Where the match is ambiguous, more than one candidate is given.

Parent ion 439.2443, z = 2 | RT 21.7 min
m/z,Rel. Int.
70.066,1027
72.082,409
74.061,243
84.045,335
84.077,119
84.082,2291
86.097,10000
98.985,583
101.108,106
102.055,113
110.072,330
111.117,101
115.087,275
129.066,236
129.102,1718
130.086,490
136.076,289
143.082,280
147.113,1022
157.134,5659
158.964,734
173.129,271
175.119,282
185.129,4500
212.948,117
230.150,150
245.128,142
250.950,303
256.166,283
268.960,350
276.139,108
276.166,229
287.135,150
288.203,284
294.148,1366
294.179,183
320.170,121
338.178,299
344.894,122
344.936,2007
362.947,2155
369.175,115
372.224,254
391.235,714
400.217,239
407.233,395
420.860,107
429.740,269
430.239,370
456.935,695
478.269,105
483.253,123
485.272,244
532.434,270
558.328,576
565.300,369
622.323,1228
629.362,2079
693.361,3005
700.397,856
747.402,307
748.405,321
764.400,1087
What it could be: {"LAAGSAIM[Oxidation]K": "very high"}
Calculated mass: 876.4739 Da | Mass error: +0.2 ppm | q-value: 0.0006 | Taxon: Homo sapiens | Observed mass: 876.474 Da | Residues the ladder does not order: none
Annotated peaks: 84.082: imm K-NH3, 86.097: imm L/I, 101.108: imm K, 115.087: internal-AA-CO, 129.066: internal-AG, 129.102: y1-H2O, 130.086: y1-NH3, 143.082: internal-AA, 147.113: y1, 157.134: a2, 185.129: b2, 230.150: y2-CH4SO, 256.166: b3, 276.139: y2-H2O, 287.135: internal-AAGS, 294.148: y2, 338.178: y7-H2O^2+, 372.224: a5, 400.217: b5, 407.233: y3, 430.239: prec-H2O^2+, 478.269: y4, 558.328: y6-CH4SO, 565.300: y5, 622.323: y6, 629.362: y7-CH4SO, 693.361: y7, 700.397: y8-CH4SO, 764.400: y8

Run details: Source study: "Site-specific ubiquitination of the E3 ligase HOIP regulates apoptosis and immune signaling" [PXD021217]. Organism: Homo sapiens. The sample: strain: HEK293T; material: cells; extract: GST-linear TUBE pulldown, in-gel tryptic digest. The protease here was trypsin. Instrument used: Q Exactive. Fragmentation used: HCD.